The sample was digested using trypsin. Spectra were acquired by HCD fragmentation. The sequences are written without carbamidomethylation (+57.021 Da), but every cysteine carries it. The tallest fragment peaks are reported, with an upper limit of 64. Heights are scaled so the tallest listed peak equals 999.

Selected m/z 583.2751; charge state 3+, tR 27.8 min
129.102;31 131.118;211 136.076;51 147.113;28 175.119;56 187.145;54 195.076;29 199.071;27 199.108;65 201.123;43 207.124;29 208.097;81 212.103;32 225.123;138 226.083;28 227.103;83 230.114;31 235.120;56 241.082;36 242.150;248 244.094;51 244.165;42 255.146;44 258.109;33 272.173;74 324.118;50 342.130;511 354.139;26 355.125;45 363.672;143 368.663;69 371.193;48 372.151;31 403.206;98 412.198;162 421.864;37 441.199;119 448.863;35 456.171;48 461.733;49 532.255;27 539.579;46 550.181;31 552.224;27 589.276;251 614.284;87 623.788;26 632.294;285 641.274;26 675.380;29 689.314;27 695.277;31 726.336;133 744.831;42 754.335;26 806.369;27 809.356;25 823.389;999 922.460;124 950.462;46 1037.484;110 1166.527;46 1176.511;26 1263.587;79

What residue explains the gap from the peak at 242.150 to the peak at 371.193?
The gap equals 129.043 and corresponds to glutamate (E), which has a residue mass of 129.043.

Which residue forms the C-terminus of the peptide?
Arginine (R).

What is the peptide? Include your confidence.
LQENPEDVPHGEMPR - 0.99

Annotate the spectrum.
y7: 823.389
internal PED: 342.130
y11²⁺: 632.294
y5: 589.276
b2: 242.150
y7²⁺: 412.198
y6²⁺: 363.672
b2-NH3: 225.123
y6: 726.336
y8: 922.460
internal PEDV: 441.199
y9: 1037.484
internal PE: 227.103
y11: 1263.587
y2: 272.173
internal PE-CO: 199.108
y1: 175.119
internal PH: 235.120
internal EN: 244.094
internal PED-H2O: 324.118
y8²⁺: 461.733
b3: 371.193
internal NPED: 456.171
y10: 1166.527
y2-NH3: 255.146
y13-H2O²⁺: 744.831
internal QE: 258.109
internal NP: 212.103
internal QE-CO: 230.114
internal QEN: 372.151
internal PH-CO: 207.124
internal EN-H2O: 226.083
y7-NH3: 806.369
y4: 532.255
internal PHGEM: 552.224
y12²⁺: 689.314
internal QEN-H2O: 354.139
y14-NH3²⁺: 809.356

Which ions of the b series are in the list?
b2 and b3.